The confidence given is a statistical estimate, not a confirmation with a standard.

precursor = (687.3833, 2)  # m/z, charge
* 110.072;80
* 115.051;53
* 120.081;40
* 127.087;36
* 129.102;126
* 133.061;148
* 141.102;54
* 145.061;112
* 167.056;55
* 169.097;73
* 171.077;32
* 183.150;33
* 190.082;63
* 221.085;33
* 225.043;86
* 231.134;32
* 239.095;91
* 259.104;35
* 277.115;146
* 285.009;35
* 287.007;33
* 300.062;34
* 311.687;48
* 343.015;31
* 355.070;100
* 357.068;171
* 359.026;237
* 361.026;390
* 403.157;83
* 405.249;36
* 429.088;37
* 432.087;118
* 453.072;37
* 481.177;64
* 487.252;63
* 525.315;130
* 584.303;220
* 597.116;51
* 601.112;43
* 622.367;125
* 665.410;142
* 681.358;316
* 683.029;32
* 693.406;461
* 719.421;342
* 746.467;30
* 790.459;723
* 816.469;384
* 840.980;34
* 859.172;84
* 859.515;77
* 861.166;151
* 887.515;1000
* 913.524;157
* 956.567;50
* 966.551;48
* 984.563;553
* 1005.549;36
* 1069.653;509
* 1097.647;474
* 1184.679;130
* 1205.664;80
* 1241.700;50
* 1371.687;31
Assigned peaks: 133.06 is y2 | 190.08 is y3 | 277.12 is y4 | 487.25 is y6 | 584.30 is y7 | 681.36 is y8 | 1005.55 is y11 | 1205.66 is y13 | 169.10 is b2 | 525.32 is b5 | 622.37 is b6 | 693.41 is b7 | 790.46 is b8 | 887.52 is b9 | 984.56 is b10 | 1097.65 is b11 | 1184.68 is b12 | 1241.70 is b13 | 115.05 is y2-H2O | 259.10 is y4-H2O | 966.55 is b10-H2O | 141.10 is a2 | 665.41 is a7 | 859.52 is a9 | 956.57 is a10 | 1069.65 is a11 | 145.06 is internal-SG | 405.25 is internal-PPPI
Assignment: APSLRPAPPPISGGG (confidence 99%)
Mods: none | Formula: C61H100N18O18 | Monoisotopic mass: 1372.7463 Da | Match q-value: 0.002

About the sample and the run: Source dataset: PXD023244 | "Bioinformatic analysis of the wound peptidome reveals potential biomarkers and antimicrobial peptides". Taxon: Homo sapiens. The sample: material: wound fluid; method: Q Exactive HF-X, label free, data-dependent acquisition. No protease was added before measurement.